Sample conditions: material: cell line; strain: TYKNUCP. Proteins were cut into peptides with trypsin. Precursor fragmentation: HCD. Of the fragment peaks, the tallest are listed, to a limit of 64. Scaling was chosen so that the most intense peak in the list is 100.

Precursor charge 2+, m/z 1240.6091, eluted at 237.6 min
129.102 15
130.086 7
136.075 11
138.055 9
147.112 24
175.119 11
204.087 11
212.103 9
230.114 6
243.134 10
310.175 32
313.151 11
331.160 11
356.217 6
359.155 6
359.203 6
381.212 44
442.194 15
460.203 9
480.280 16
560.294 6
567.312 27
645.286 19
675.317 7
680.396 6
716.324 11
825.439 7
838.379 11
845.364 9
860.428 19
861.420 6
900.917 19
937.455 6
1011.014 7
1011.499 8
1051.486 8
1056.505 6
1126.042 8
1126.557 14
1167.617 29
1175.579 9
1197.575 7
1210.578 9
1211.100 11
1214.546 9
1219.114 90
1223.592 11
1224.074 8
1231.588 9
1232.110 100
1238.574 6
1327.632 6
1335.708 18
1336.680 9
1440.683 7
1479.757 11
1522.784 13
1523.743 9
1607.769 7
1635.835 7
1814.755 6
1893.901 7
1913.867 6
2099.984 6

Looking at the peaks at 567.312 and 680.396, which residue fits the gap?
It works out to 113.084, which fits leucine or isoleucine (L/I) (residue mass 113.084).

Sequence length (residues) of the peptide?
Length: 22 residues.

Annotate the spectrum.
y1+ = 147.112, y2+ = 310.175, y3+ = 381.212, y4+ = 480.280, y5+ = 567.312, y6+ = 680.396, y13+ = 1522.784, y18++ = 1011.014, b2+ = 230.114, b3+ = 331.160, b4+ = 460.203, b6+ = 645.286, b7+ = 716.324, b8+ = 845.364, b16++ = 900.917, y1-H2O+ = 129.102, y1-NH3+ = 130.086, b2-H2O+ = 212.103, b3-H2O+ = 313.151, b4-H2O+ = 442.194, prec-NH3++ = 1232.110, internal EL = 243.134, internal TEQ = 359.155, Y immonium = 136.075

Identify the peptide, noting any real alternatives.
[Carbamyl]-SVTEQGAELSNEERNLLSVAYK (prob. 0.99)

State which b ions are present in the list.
b2, b3, b4, b6, b7, b8 and b16.